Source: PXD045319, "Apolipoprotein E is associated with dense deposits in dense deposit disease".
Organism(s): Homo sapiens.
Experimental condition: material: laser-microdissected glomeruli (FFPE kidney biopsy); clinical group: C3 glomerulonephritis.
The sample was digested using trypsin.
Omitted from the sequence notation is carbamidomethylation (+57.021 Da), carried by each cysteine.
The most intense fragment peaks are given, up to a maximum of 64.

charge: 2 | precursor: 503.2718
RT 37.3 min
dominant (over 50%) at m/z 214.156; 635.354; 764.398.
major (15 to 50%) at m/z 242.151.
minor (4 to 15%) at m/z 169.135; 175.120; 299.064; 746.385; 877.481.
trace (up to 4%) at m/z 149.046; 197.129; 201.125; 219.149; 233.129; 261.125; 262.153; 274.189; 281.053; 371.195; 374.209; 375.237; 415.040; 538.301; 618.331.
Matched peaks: 635.354 (y6); 214.156 (a2); 764.398 (y7); 242.151 (b2); 371.195 (b3); 618.331 (y6-NH3)
Candidate: LQQ(+0.98)NLFGGK
Confidence: speculative
Next best: LQEAELFR, speculative
The evidence is split between these peptides.
Measured neutral mass: 1004.529 Da